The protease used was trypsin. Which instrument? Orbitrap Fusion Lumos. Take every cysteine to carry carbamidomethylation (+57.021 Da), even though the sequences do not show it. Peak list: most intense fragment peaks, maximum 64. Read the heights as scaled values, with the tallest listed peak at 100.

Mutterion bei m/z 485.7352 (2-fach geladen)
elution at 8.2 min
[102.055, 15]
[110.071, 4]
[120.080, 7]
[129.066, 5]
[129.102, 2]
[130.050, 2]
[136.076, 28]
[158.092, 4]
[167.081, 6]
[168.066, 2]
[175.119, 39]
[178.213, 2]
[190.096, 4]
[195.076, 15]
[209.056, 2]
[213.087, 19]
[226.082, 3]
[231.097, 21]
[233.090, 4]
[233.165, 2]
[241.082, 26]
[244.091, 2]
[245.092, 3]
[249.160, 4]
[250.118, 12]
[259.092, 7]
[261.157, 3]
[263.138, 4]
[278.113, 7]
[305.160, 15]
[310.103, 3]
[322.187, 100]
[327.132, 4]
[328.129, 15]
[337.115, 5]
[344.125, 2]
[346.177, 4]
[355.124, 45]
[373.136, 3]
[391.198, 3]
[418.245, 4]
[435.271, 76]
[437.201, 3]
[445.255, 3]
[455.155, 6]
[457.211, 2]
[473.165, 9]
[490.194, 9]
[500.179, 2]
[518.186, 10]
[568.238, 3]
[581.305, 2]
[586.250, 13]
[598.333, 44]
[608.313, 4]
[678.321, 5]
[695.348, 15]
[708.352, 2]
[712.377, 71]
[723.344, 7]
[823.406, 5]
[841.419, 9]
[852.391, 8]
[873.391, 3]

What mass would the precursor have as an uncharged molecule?
969.456 Da, the result of (m/z minus 1.00728) times 2.

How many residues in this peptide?
The peptide is 7 residues long.

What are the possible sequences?
EENYIFR
P(correct): 0.99

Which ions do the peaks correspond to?
175.119: y1+ +R | 322.187: y2+ +F | 435.271: y3+ +I | 598.333: y4+ +Y | 712.377: y5+ +N | 841.419: y6+ +E | 259.092: b2+ +EE | 373.136: b3+ +N | 158.092: y1-NH3+ | 305.160: y2-NH3+ | 418.245: y3-NH3+ | 581.305: y4-NH3+ | 695.348: y5-NH3+ | 823.406: y6-H2O+ | 241.082: b2-H2O+ | 355.124: b3-H2O+ | 518.186: b4-H2O+ | 102.055: a1+ | 231.097: a2+ | 226.082: internal EN-H2O | 233.165: internal IF-CO | 244.091: internal EN | 250.118: internal NY-CO | 261.157: internal IF | 278.113: internal NY | 391.198: internal NYI | 120.080: imm F | 136.076: imm Y